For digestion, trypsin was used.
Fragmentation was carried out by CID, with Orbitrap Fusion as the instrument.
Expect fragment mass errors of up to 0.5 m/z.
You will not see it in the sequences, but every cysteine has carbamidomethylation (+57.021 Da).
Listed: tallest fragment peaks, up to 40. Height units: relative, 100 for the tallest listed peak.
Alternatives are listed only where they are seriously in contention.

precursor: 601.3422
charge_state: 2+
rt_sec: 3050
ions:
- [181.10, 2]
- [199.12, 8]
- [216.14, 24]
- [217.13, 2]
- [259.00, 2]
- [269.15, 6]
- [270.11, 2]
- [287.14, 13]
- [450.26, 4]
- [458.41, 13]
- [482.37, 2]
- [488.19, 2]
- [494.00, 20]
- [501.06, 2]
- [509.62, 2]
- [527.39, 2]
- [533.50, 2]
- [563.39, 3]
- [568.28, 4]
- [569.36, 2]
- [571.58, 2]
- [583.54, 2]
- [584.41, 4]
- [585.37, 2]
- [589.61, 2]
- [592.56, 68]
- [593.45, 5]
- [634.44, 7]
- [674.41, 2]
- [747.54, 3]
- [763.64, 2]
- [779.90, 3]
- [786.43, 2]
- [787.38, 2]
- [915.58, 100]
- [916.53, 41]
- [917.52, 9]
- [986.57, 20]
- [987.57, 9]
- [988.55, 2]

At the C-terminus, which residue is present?
Lysine (K).

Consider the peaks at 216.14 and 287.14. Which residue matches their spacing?
Subtraction gives 71.00, which matches the residue mass of alanine (A) (71.04).

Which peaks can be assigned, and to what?
- y4, 450.26
- y5, 563.39
- y6, 634.44
- y7, 747.54
- y9, 915.58
- y9++, 458.41
- y10, 986.57
- y10++, 494.00
- b2, 216.14
- b3, 287.14
- b6, 568.28
- b2-NH3, 199.12
- b3-H2O, 269.15
- prec-H2O++, 592.56
- y9 13C, 916.53
- y10 13C, 987.57

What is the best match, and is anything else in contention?
NTAPAIALTAMK [very strong, 99%]